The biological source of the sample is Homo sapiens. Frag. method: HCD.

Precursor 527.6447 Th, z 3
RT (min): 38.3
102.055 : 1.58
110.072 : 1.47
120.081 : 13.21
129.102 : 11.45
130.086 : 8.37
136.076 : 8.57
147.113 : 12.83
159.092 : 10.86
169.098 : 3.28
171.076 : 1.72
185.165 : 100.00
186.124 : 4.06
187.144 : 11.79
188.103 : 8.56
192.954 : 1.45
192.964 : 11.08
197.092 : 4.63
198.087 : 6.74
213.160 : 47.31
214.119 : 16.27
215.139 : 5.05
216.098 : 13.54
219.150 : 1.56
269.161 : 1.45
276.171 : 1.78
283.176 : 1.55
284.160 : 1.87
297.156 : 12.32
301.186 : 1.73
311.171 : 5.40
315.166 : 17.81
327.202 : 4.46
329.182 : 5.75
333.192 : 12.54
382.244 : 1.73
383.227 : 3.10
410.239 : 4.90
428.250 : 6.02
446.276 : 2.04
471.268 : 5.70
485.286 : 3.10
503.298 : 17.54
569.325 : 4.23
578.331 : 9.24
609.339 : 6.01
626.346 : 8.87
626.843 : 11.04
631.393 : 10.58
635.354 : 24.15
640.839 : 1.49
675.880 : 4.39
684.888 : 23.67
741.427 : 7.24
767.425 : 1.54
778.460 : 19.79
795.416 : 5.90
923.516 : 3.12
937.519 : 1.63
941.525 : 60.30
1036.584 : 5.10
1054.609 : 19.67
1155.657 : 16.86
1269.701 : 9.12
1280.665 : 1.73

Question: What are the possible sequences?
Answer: VLVNTIYFKGLWK [99%]

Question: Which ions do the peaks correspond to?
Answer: 120.081 immonium F, 129.102 y(1)-H2O, 130.086 y(1)-NH3, 136.076 immonium Y, 147.113 y(1), 159.092 immonium W, 185.165 a(2), 186.124 int. KG, 187.144 int. TI-CO, 188.103 int. NT-CO, 198.087 int. NT-H2O, 213.160 b(2), 214.119 int. VN, 215.139 int. TI, 216.098 int. NT, 276.171 int. FK, 297.156 int. VNT-H2O, 311.171 int. NTI-H2O, 315.166 int. VNT, 327.202 int. LVN, 329.182 int. NTI, 333.192 y(2), 428.250 int. LVNT, 446.276 y(3), 471.268 y(7)²⁺, 485.286 y(4)-H2O, 503.298 y(4), 569.325 y(9)-H2O²⁺, 578.331 y(9)²⁺, 626.346 y(10)-H2O²⁺, 626.843 y(10)-NH3²⁺, 631.393 y(5), 635.354 y(10)²⁺, 675.880 y(11)-H2O²⁺, 684.888 y(11)²⁺, 741.427 y(12)²⁺, 778.460 y(6), 941.525 y(7), 1054.609 y(8), 1155.657 y(9), 1269.701 y(10)

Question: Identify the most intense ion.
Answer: m/z 185.165: a(2), the first 2 residues (VL), charge 1+, minus CO.

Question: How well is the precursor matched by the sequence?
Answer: Error -0.2 ppm vs. calculated m/z 527.6448.